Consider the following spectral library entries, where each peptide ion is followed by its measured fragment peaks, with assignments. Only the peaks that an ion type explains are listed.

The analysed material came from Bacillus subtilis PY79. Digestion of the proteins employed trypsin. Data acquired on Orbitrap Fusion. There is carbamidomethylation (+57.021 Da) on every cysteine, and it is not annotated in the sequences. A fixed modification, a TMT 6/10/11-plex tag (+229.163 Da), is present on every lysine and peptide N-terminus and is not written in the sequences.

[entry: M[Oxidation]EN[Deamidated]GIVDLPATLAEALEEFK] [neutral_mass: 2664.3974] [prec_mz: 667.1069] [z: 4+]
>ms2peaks
[1005.479]=100 (b7)
[791.383]=82 (b5)
[523.346]=82 (y2)
[678.299]=75 (b4)
[376.277]=75 (y1)
[1118.562]=68 (b8)
[941.480]=64 (b7-64)
[652.389]=57 (y3)
[781.432]=56 (y4)
[252.135]=33 (internal PAT-18)
[557.279]=28 (b3-64)
[894.515]=26 (y5)
[230.171]=26 (intact tag)
[270.146]=25 (internal PAT)
[965.552]=24 (y6)
[1165.632]=23 (y8)
[621.277]=23 (b3)
[120.081]=21 (F immonium)
[727.385]=19 (b5-64)
[1094.595]=18 (y7)
[614.300]=18 (b4-64)
[890.452]=17 (b6)
[326.172]=15 (internal DLP)
[583.310]=14 (internal PATLAE)
[1054.563]=14 (b8-64)
[169.098]=14 (internal PA)
[634.378]=12 (y3-18)
[383.230]=10 (internal LPAT)
[215.103]=9 (internal VD)
[454.267]=9 (internal PATLA)
[506.250]=8 (b2)
[102.055]=8 (E immonium)
[215.140]=7 (internal TL)
[141.103]=7 (internal PA-28)
[272.125]=6 (internal AEA)
[442.251]=6 (b2-64)
[1369.688]=6 (b11-18)
[201.088]=6 (internal AE)
[243.134]=6 (internal LE)
[1278.718]=6 (y9)
Confidence: very strong